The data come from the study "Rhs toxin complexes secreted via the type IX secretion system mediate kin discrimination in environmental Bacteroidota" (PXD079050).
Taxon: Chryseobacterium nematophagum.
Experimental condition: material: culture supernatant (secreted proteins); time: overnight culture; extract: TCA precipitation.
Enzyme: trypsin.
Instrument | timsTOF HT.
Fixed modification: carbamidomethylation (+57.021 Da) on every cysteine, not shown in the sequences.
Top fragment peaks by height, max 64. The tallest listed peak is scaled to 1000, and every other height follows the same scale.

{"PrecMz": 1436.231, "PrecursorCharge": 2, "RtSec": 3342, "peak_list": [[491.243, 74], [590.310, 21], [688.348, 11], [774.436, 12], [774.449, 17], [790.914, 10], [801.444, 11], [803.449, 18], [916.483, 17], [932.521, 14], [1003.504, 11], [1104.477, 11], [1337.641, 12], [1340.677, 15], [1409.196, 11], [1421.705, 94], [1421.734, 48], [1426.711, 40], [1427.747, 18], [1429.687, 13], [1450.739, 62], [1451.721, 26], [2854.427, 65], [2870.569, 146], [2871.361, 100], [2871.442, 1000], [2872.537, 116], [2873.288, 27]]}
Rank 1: LLTESSGLNSGFMIPQYTSAALVTENK
Confidence: probable
Formula: C126H203N31O43S | Calculated mass: 2870.4372 Da | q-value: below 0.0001 | Protein's organism: Chryseobacterium nematophagum | Measured neutral mass: 2870.447 Da
Assignments: 491.243 y4, 590.310 y5, 688.348 b7, 774.436 y7, 801.444 b8, 932.521 y9, 1337.641 b13, 1421.734 y13, 1450.739 b14, 2871.442 precursor